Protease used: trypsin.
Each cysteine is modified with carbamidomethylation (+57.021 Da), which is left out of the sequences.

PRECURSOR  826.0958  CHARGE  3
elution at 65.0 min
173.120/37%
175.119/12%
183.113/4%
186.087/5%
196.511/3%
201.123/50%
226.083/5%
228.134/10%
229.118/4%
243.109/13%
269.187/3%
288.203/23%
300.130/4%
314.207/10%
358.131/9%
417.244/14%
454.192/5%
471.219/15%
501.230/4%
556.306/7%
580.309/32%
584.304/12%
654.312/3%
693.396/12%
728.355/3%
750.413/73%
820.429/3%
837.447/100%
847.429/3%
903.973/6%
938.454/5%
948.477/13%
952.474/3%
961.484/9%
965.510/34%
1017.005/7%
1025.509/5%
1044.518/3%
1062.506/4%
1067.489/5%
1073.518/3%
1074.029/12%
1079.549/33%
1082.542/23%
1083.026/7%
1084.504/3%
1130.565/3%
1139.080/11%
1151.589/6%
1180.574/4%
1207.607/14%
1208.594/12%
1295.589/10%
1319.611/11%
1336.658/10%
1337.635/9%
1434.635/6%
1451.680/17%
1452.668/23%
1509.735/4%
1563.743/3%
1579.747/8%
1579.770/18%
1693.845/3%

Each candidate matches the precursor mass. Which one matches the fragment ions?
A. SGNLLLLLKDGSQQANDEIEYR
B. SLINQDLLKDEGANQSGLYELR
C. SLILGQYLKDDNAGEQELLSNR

B

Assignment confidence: 99%
Peak identities: 175.119 is y1+; 183.113 is b2-H2O+; 186.087 is internal AN; 201.123 is b2+; 228.134 is internal IN; 229.118 is internal DL; 243.109 is internal NQ; 288.203 is y2+; 314.207 is b3+; 417.244 is y3+; 471.219 is internal INQD; 556.306 is b5+; 580.309 is y4+; 654.312 is b6-NH3+; 693.396 is y5+; 750.413 is y6+; 837.447 is y7+; 948.477 is y8-NH3+; 952.474 is y17-NH3++; 965.510 is y8+; 1073.518 is y19-NH3++; 1079.549 is y9+; 1151.589 is b21++; 1207.607 is y11+; 1319.611 is y12-NH3+; 1336.658 is y12+; 1434.635 is y13-NH3+; 1451.680 is y13+; 1579.770 is y14+